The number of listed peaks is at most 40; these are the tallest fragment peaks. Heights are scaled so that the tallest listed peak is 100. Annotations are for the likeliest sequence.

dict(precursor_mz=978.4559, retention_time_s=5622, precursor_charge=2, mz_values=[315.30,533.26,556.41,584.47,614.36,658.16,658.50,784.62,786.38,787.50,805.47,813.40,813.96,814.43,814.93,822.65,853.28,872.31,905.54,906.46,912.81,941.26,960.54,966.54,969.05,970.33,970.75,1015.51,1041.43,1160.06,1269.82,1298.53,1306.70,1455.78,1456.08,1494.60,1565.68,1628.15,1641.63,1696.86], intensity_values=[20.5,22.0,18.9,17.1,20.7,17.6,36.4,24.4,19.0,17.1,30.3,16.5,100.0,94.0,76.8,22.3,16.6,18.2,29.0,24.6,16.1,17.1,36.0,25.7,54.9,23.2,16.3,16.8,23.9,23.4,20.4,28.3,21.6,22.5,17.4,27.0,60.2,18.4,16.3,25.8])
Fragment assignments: 658.50 = y6; 786.38 = y7; 1015.51 = y9; 1306.70 = y11; 1494.60 = y13; 1641.63 = y14; 315.30 = b3; 813.40 = b7; 1298.53 = b11; 1565.68 = b14; 1696.86 = b15; 969.05 = p-18^2
Candidates, best first:
1. SQVFSTYQDNQPAVMIQ (confidence 99%)
PTMs: none | Chemical formula: C85H130N22O29S | Monoisotopic mass: 1954.9095 Da | Source protein: Uncharacterized protein (AB1Y20_014575, A0AB34IES0) | Location: 444-460 | Organism: Prymnesium parvum | Precursor neutral mass: 1954.897 Da | Order not shown by the fragments: S1-V3, S5-T6, D9-N10, P12-V14, I16-Q17

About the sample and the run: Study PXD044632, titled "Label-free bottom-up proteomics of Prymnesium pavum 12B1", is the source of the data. Organism of origin: Prymnesium parvum. Proteolysis: trypsin. Spectra from Orbitrap Fusion, fragmentation method CID. Expect fragment mass errors of up to 0.5 m/z.